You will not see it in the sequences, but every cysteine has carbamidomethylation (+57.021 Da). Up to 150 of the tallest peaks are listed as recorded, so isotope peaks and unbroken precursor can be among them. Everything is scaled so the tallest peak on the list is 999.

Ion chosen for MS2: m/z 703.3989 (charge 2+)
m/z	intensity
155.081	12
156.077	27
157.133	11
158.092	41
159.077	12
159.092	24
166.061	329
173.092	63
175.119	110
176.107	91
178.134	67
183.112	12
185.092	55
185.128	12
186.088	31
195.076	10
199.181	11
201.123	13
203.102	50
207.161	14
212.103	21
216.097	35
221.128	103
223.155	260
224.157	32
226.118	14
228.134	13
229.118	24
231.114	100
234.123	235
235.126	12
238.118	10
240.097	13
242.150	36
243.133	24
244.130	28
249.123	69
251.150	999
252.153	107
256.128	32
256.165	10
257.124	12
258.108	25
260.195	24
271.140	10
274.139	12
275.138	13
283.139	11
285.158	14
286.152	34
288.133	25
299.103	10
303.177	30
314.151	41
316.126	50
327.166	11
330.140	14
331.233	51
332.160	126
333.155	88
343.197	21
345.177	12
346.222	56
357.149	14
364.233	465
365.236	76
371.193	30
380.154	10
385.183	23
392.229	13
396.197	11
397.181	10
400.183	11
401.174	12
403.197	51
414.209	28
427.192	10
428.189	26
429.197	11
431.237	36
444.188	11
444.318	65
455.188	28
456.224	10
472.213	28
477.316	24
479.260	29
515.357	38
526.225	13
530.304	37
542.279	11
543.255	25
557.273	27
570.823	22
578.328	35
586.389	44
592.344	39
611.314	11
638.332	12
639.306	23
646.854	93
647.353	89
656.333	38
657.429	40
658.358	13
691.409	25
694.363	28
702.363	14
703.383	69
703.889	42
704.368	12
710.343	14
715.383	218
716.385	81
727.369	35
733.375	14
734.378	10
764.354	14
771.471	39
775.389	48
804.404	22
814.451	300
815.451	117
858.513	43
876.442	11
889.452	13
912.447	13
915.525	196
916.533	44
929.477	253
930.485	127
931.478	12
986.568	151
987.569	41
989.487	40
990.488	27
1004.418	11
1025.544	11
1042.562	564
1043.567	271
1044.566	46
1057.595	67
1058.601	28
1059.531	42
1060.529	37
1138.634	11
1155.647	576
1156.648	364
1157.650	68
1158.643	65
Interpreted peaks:
175.119 → y1 +R
303.177 → y2 +Q
431.237 → y3 +Q
530.304 → y4 +V
658.358 → y5 +Q
715.383 → y6 +G
814.451 → y7 +V
929.477 → y8 +D
1042.562 → y9 +L
1155.647 → y10 +I
578.328 → y10²⁺
646.854 → y11²⁺ +H
251.150 → b2 +IH
364.233 → b3 +I
477.316 → b4 +L
592.344 → b5 +D
691.409 → b6 +V
158.092 → y1-NH3
286.152 → y2-NH3
414.209 → y3-NH3
912.447 → y8-NH3
1025.544 → y9-NH3
346.222 → b3-H2O
223.155 → a2
186.088 → GQ internal
201.123 → LD-CO internal
228.134 → QV internal
229.118 → LD internal
257.124 → QQ internal
400.183 → DVGQ internal
479.260 → HILD internal
224.157 → a2+i
252.153 → b2+i
365.236 → b3+i
647.353 → y11²⁺+i
716.385 → y6+i
815.451 → y7+i
930.485 → y8+i
1043.567 → y9+i
1044.566 → y9+2i
1156.648 → y10+i
1157.650 → y10+2i
Candidates, best first:
1. IHILDVGQVQQR	firm
Modifications: none
Elemental formula: C61H104N20O18
Precursor mass error: -0.4 ppm
Explained intensity: 59%
Backbone bonds with an ion: 11 of 11
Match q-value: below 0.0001
Source protein: Tol-Pal system protein TolB (tolB, Q5LNU4)
Position in protein: 231-242
Organism: Ruegeria pomeroyi
Precursor neutral mass: 1404.783 Da
Residues whose order the peaks leave open: none

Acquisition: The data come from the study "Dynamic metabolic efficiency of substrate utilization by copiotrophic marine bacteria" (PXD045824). Species in the dataset: Alteromonas macleodii and Ruegeria pomeroyi DSS-3. The sample was digested using trypsin. Instrument = Orbitrap Fusion.